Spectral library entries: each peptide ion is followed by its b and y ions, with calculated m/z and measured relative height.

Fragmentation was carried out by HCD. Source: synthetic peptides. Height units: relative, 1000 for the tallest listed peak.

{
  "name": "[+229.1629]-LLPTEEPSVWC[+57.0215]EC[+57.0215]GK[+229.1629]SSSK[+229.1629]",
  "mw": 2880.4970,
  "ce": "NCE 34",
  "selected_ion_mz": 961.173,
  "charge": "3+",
  "productMz": [456.3383,343.2543,1213.5902,985.4974,912.5240,843.9208,606.3445,376.2757,637.3718,783.4814,750.8812,550.3398,1270.1323,1050.0187,463.3078,526.3292,670.8658,1195.6771,654.4388,893.4550,1051.6511,1211.6819,1500.7551,497.8185,1096.6088,1114.5400,1165.0638,1340.7244,1123.0735,1210.1056,1686.8344,553.3911,936.9711,994.6297,1166.5895],
  "abundance": [1000,810,420,370,190,160,140,120,110,100,90,80,80,70,60,60,50,50,40,40,40,40,40,30,30,30,30,30,20,20,20,10,10,10,10],
  "assignment": ["b2","b1","y17^2","y13^2","b6","y10^2","y7^2","y1","y4","b5","y9^2","y3","y18^2","y14^2","y2","y6^2","y8^2","b9","b4","y11^2","y6","y7","y9","y5^2","b8","y15^2","y16^2","y8","b15^2","b17^2","y10","b3","y12^2","y5","b16^2"]
}

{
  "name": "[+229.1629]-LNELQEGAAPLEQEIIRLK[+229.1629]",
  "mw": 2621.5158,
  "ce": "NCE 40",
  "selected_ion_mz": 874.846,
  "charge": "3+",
  "productMz": [586.3398,699.4238,1467.9097,734.4584,1084.5836,1155.6207,343.2543,827.4824,1013.5465,376.2757,457.2972,489.3598,956.5250,564.8687,1128.7302,769.9770,834.0063,1257.7728,1538.9468,871.6290,1000.6716,1667.0054,436.3181,898.5276,1067.5889,1370.8568,645.4609,758.5450,962.5569,1796.0480,629.3900,1083.6202,379.7761,805.4955,1019.0989,1140.6417,1609.9839,500.8394,323.2341,685.9321,1365.7576,1494.8002,1924.1064,1124.1310],
  "abundance": [1000,671,646,598,476,476,451,451,390,342,293,281,281,268,244,171,171,171,171,146,134,134,122,98,98,98,85,85,73,73,61,61,49,49,49,49,49,37,24,24,24,24,24,12],
  "assignment": ["b3","b4","y10","y10^2","b8","b9","b1","b5","b7","y1","b2","y2","b6","y7^2","y7","y11^2","y13^2","y8","y11","y5","y6","y13","y5^2","y14^2","b17^2","y9","y3","y4","y15^2","y14","y8^2","y17^2","y4^2","y12^2","y16^2","y18^2","y12","y6^2","y3^2","y9^2","b11","b12","y15","b18^2"]
}

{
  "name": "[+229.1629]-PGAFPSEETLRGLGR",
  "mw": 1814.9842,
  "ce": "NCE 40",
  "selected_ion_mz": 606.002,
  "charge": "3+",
  "productMz": [602.3500,455.2816,175.1190,402.2459,607.8280,451.2643,386.7430,384.2444,821.4435,1214.6488,745.3915,681.3622,915.4774,786.4348,1044.5199,232.1404,716.8808,901.5214,336.2192,707.8801,1117.5961,1489.7758,559.3016,671.4311,1145.5676,1258.6517,1361.7172,279.6772,345.2245,699.4027,1030.5640],
  "abundance": [1000,910,450,450,280,260,230,210,210,210,180,170,160,130,110,80,80,60,50,40,40,40,30,30,30,30,30,20,20,20,20],
  "assignment": ["b4","b3","y1","y4","y11^2","y8^2","y7^2","b2","b14^2","y11","y14^2","y12^2","b7","b6","b8","y2","y13^2","y8","y6^2","b11^2","y10","y14","y10^2","y6","b9","b10","y12","y5^2","y3","b5","y9"]
}

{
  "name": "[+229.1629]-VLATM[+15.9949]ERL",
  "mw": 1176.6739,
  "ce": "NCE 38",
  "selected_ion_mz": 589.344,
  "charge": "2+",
  "productMz": [329.2386,288.2030,513.3598,442.3227,614.4075,523.7969,417.2456,132.1019,849.4499,736.3658,761.4429,890.4855,665.3287],
  "abundance": [1000,537,495,463,368,158,137,84,84,63,53,42,21],
  "assignment": ["b1","y2","b3","b2","b4","b7^2","y3","y1","y7","y6","b5","b6","y5"]
}

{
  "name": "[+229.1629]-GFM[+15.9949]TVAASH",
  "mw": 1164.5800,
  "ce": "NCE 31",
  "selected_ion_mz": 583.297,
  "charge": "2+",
  "productMz": [156.0768,243.1088,923.4858,1010.5178,852.4487,314.1459,781.4116,385.1830,682.3431],
  "abundance": [1000,580,340,310,300,180,150,140,120],
  "assignment": ["y1","y2","b7","b8","b6","y3","b5","y4","b4"]
}

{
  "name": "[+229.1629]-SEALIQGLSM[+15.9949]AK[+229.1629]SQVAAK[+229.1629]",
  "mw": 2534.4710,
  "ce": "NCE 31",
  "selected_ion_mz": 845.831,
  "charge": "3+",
  "productMz": [630.3660,743.4501,376.2757,832.5090,897.0214,446.2448,518.3500,832.9921,852.4919,871.5087,1010.1055,1045.6240,447.3128,517.2819,595.3871,617.4184,630.9056,745.4769,747.9393,928.5301,953.5634,960.0372,1009.5715,1041.6141,1045.0900,317.2022,1080.6085],
  "abundance": [1000,1000,800,800,800,600,600,600,600,600,600,600,400,400,400,400,400,400,400,400,400,400,400,400,400,200,200],
  "assignment": ["b4","b5","y1","y6","y13^2","b2","y3","y12^2","b12^2","b6","y15^2","y16^2","y2","b3","y7^2","y4","y8^2","y5","y10^2","b7","y14^2","b14^2","b15^2","b8","b16^2","b1","b17^2"]
}

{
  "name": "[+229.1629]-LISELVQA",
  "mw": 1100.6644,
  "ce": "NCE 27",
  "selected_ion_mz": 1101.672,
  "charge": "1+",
  "productMz": [884.5654,785.4970,1012.6240,672.4130,456.3383,343.2543,543.3704,218.1135,759.4247],
  "abundance": [1000,720,520,400,270,130,110,20,10],
  "assignment": ["b6","b5","b7","b4","b2","b1","b3","y2","y7"]
}

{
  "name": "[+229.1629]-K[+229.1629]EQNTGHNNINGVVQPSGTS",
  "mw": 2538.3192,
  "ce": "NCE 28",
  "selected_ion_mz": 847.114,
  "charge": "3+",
  "productMz": [448.2038,1046.5686,982.5393,933.0051,797.9387,576.2624,854.9602,883.4709,741.3967,627.3538,675.3308,684.3752,207.0975,351.1510],
  "abundance": [1000,579,386,281,158,140,123,88,70,53,35,35,18,18],
  "assignment": ["y5","b15^2","b14^2","b13^2","b10^2","y6","b11^2","b12^2","b9^2","b7^2","y7","b8^2","y2","y4"]
}

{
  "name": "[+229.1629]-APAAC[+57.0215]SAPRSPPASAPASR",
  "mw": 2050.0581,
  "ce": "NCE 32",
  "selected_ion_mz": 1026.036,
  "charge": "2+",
  "productMz": [301.2073,853.4526,175.1190,875.9363,858.4341,940.4847,430.2408,787.3970,1876.9537,469.2972,1198.6200,811.4196,1111.5880,540.3343,700.3650,938.9805,501.2780,597.3229,756.3999,1193.6385,676.3575,632.8415,895.4645,1621.8318,588.3100,775.9010,262.1510,791.8914,398.2601,1550.7947,1750.8654,1463.7627,556.2976,732.3849,859.9459,1264.6757,659.3471,827.4099],
  "abundance": [1000,800,510,450,390,360,350,210,210,200,190,180,180,160,160,160,130,110,110,110,100,90,90,90,80,70,60,60,50,50,50,40,30,30,30,30,20,20],
  "assignment": ["b1","y9","y1","y18^2","b7","y10","y4","b6","b18","b3","b10","b15^2","b9","b4","b5","b18^2","y5","y12^2","y8","y12","y14^2","y13^2","b17^2","b15","y6","b14^2","y2","y16^2","b2","b14","y18","b13","b9^2","b13^2","b16^2","y13","y7","y17^2"]
}

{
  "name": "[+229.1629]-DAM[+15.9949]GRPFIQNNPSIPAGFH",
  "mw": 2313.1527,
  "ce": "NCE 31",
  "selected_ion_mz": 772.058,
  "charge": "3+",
  "productMz": [156.0768,528.2565,837.4170,893.9590,345.1971,745.3746,303.1452,360.1666,1006.5147,1080.0490,431.2037,688.3531,978.0040,631.3317,641.3406,793.9010,825.4254,388.6998,416.2343,567.3024,876.4525],
  "abundance": [1000,603,368,309,235,221,147,132,88,74,44,44,44,29,29,29,29,15,15,15,15],
  "assignment": ["y1","y5","b13^2","b14^2","b1","b11^2","y2","y3","b17^2","b18^2","y4","b10^2","b16^2","b9^2","y6","b12^2","y8","b5^2","b2","b8^2","y16^2"]
}

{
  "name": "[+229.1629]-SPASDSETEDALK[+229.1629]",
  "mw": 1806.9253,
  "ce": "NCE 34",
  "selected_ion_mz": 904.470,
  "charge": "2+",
  "productMz": [317.2022,560.3969,376.2757,687.3511,1248.5430,1121.5887,489.3598,905.5141,675.4238,1491.7375,746.3724,485.2921,903.4257,804.4664,1319.5801,572.3242,1323.6477,774.3831,1034.5568,1133.5160,1432.6641,1004.4734,1236.6157,1394.6848,414.2550],
  "abundance": [1000,980,720,620,340,280,270,250,210,210,180,160,160,100,100,90,80,70,60,60,60,40,40,30,10],
  "assignment": ["b1","y3","y1","b5","b10","y8","y2","y6","y4","y12","y12^2","b3","b7","y5","b11","b4","y10","b6","y7","b9","b12","b8","y9","y11","b2"]
}